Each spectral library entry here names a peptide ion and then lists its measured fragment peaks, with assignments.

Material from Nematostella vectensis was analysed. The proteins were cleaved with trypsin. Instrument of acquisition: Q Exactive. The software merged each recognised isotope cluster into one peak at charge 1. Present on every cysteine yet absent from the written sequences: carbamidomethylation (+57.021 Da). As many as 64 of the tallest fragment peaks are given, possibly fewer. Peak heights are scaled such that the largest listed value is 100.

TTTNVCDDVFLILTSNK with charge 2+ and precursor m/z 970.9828
136.076	14	?
147.113	10	y1
159.092	14	?
175.119	10	?
185.093	8	b2-18
201.124	9	?
203.103	13	b2
216.098	17	?
223.109	6	?
226.120	7	?
243.109	26	?
243.133	6	?
248.103	33	?
261.159	6	y2
286.141	11	b3-18
315.166	10	internal TNV
319.140	82	?
348.189	13	y3
356.193	58	?
400.184	9	b4-18
418.195	9	b4
432.261	34	?
449.237	26	y4
466.209	46	?
469.277	79	?
500.239	7	b5-17
503.298	27	?
517.264	9	b5
523.290	9	?
540.314	100	?
562.322	45	y5
579.294	13	?
588.350	12	?
616.385	9	?
675.402	15	y6
708.343	9	?
716.402	19	?
726.398	20	?
788.494	7	y7
800.510	12	?
811.413	10	?
825.463	7	?
853.469	14	?
911.537	11	?
928.562	43	?
935.564	14	y8
940.489	32	?
954.543	21	?
980.478	12	?
1064.478	13	?
1065.502	7	?
1069.533	14	?
1232.601	46	?
1264.681	14	y11
1277.652	9	?
1361.633	20	b12-18
1363.674	7	?
1424.707	60	y12
1474.736	37	b13-18
1523.795	8	y13
1622.806	6	?
1896.919	32	?
1923.918	13	?
2554.263	6	?
Reliability: 99%

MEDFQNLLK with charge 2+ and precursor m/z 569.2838
84.045	14	immonium E-18
84.081	14	immonium K-17
86.097	100	immonium L/I
101.071	7	immonium Q
102.055	20	immonium E
104.053	66	immonium M
110.072	14	?
120.081	23	immonium F
129.102	16	y1-18
130.086	13	y1-17
136.076	10	?
143.118	7	?
145.061	22	?
147.113	23	y1
157.134	3	?
159.092	3	?
170.063	6	?
171.113	3	?
173.056	74	?
173.129	6	?
175.119	5	?
186.123	3	?
187.144	3	?
188.074	21	?
197.129	4	?
199.180	12	?
201.124	9	?
215.139	10	?
227.175	5	?
228.134	3	?
233.095	37	a2
243.108	3	?
251.103	3	?
251.150	7	?
258.144	4	?
260.197	12	y2
261.091	20	b2
276.134	3	?
279.097	3	?
286.140	18	?
343.161	33	?
373.281	5	y3
376.117	7	b3
397.255	12	?
423.235	7	?
487.323	8	y4
505.203	5	internal DFQN
510.339	5	?
536.321	7	?
540.364	3	?
581.378	9	?
593.341	6	?
615.386	4	y5
618.289	9	?
634.337	3	?
682.425	40	?
706.426	10	?
762.454	8	y6
795.509	11	?
852.530	41	?
877.477	28	y7
910.438	6	?
965.619	16	?
1006.519	15	y8
Reliability: 99%

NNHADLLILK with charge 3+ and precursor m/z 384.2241
84.045	2	?
84.081	12	immonium K-17
86.097	100	immonium L/I
87.056	7	a1
88.040	5	immonium D
102.055	2	?
110.072	9	immonium H
115.087	3	?
120.081	7	?
129.102	19	y1-18
130.086	14	y1-17
136.076	6	?
147.113	28	y1
173.129	1	?
175.119	4	?
183.149	2	?
187.144	3	y3^2+
189.087	2	?
197.129	2	?
199.180	13	internal LL-28
201.123	2	?
215.139	2	?
223.109	1	?
227.175	8	internal LL
231.124	2	?
235.083	1	?
242.186	3	y2-18
243.686	2	y4^2+
260.197	22	y2
281.144	2	?
300.197	2	?
324.130	2	internal HAD
332.098	2	?
337.172	2	?
348.142	2	b3-18
366.152	2	b3
373.281	21	y3
389.250	3	?
476.153	3	?
486.365	7	y4
493.179	5	?
518.164	7	?
535.190	6	b5-17
552.215	8	b5
589.237	2	?
599.382	4	?
604.343	2	?
606.265	4	?
620.278	4	?
631.251	4	?
637.307	4	a6
648.274	3	b6-17
665.302	5	b6
1046.602	3	?
Reliability: 99%